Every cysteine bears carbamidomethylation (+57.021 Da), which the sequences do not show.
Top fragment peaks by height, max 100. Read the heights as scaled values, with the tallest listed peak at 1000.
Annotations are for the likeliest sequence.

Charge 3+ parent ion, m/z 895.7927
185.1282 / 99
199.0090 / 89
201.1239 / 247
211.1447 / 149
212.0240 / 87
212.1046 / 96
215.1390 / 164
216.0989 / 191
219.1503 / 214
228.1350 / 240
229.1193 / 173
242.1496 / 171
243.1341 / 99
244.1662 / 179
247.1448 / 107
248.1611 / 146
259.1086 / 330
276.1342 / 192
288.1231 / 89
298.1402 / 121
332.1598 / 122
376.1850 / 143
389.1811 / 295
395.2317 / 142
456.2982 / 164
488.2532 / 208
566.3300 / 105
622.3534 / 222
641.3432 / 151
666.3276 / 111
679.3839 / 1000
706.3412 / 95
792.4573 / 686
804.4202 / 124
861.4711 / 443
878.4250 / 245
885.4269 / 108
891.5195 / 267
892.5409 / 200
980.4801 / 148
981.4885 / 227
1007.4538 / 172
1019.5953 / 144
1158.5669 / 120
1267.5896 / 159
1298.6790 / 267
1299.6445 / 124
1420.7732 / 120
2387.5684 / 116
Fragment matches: 248.16 is y2 +TK, 395.23 is y3 +F, 622.35 is y6 +GLG, 679.38 is y7 +G, 792.46 is y8 +L, 891.52 is y9 +V, 1019.60 is y10 +Q, 247.14 is b2 +VF, 219.15 is a2, 228.14 is int LGG
Suggested sequence: VFSSEGTWICVSEALQVLGGLGFTK
Match confidence: fairly high, 90%
Modified residues: only the fixed ones
Bonds covered: 8 of 24
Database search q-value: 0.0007
Organism: Danio rerio
Order not shown by the fragments: V1-F2, S3-L15, G20-G22, T24-K25

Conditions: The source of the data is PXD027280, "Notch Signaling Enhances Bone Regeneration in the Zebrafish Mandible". The sample comes from Danio rerio. Sample details: material: regenerating mandible tissue. Digested with trypsin. The instrument used was Q Exactive HF. The software merged each recognised isotope cluster into one peak at charge 1.